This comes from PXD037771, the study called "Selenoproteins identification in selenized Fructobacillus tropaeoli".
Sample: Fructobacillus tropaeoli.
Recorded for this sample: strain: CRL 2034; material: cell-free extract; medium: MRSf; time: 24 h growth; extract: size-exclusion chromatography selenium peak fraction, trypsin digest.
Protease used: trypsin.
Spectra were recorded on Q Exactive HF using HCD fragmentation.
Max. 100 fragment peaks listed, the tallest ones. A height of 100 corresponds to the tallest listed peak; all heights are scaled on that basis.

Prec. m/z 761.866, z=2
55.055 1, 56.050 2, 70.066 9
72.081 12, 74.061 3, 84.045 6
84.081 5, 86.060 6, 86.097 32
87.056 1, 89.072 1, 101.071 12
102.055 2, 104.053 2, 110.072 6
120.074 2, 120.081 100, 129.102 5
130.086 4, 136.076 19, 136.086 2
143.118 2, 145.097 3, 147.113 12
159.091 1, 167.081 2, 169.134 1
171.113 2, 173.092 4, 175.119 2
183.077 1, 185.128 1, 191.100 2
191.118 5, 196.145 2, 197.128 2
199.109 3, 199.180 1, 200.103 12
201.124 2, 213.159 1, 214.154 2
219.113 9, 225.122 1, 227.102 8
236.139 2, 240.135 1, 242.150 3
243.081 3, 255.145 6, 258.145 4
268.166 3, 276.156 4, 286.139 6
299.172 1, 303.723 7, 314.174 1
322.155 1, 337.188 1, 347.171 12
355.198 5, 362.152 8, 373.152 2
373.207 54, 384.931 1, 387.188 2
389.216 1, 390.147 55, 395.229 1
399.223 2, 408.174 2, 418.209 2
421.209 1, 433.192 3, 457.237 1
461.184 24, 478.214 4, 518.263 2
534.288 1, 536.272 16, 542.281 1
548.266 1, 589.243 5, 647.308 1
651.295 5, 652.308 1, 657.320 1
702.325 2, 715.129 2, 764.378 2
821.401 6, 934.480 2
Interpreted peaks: 147.113 (y1+) | 276.156 (y2+) | 373.207 (y3+) | 536.272 (y4+) | 651.295 (y5+) | 764.378 (y6+) | 821.401 (y7+) | 934.480 (y8+) | 243.081 (b2+) | 390.147 (b3+) | 461.184 (b4+) | 589.243 (b5+) | 702.325 (b6+) | 129.102 (y1-H2O+) | 130.086 (y1-NH3+) | 258.145 (y2-H2O+) | 355.198 (y3-H2O+) | 518.263 (y4-H2O+) | 84.045 (a1+) | 362.152 (a3+) | 433.192 (a4+) | 143.118 (internal-LG-CO) | 171.113 (internal-LG) | 191.118 (internal-FA-CO) | 199.109 (internal-PE-CO) | 200.103 (internal-AQ) | 214.154 (internal-QL-CO) | 219.113 (internal-FA) | 227.102 (internal-PE) | 242.150 (internal-QL) | 286.139 (internal-GLD) | 299.172 (internal-QLG) | 347.171 (internal-FAQ) | 399.223 (internal-LGLD) | 478.214 (internal-MFAQ) | 70.066 (imm(P)) | 84.081 (imm(K-NH3)) | 86.097 (imm(L/I)) | 101.071 (imm(Q)) | 102.055 (imm(E)) | 104.053 (imm(M)) | 120.081 (imm(F)) | 136.076 (imm(Y))
Top candidate: (pyro)-QMFAQLGLDYPEK (confidence 0.99)
Theoretical neutral mass: 1521.7174 Da
Matched intensity: 82%
Bonds covered: 11 of 12
Source protein: Methionine--tRNA ligase (metG, A0A3F3HG39)
Neutral mass: 1521.717 Da